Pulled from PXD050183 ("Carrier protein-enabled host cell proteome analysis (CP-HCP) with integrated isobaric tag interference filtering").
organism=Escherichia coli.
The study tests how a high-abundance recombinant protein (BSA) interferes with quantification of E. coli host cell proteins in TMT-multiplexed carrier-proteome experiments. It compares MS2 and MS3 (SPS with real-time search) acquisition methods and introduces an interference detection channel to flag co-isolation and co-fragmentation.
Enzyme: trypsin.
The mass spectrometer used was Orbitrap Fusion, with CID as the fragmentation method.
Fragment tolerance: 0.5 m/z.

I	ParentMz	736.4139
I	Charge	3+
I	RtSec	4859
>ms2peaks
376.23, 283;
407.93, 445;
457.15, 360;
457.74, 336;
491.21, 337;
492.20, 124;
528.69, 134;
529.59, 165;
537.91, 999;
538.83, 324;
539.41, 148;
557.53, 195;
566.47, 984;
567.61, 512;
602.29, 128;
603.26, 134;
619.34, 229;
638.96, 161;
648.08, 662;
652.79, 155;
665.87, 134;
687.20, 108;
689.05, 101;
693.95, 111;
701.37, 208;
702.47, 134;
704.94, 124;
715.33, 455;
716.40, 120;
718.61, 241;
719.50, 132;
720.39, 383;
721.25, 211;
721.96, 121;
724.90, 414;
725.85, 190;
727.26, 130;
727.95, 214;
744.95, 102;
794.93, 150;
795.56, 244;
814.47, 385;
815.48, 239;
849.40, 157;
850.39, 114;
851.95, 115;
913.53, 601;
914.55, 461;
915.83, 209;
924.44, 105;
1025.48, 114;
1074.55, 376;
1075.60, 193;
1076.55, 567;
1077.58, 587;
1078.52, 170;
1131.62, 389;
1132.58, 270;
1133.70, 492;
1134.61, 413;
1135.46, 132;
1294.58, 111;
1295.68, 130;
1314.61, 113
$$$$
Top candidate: [TMT6plex]-FPQIVVYGPQETQDK[TMT6plex]
Posterior probability: 99%
Calculated monoisotopic mass: 2206.2040 Da
Precursor mass error: +7.2 ppm
Species: Escherichia coli
Residues whose order the peaks leave open: F1-Q3, P9-Q10
Peak assignments: y1 = 376.23, y2 = 491.21, y2 isotope = 492.20, y7++ = 537.91, y8++ = 566.47, b3 = 602.29, y3 = 619.34, y9-H2O++ = 638.96, y9++ = 648.08, b4 = 715.33, b4 isotope = 716.40, y4 = 720.39, y4 isotope = 721.25, b5 = 814.47, b5 isotope = 815.48, y5 = 849.40, b6 = 913.53, y7 = 1074.55, y7 isotope = 1075.60, b7 = 1076.55, y8 = 1131.62, y8 isotope = 1132.58, b8 = 1133.70, b8 isotope = 1134.61, y9 = 1294.58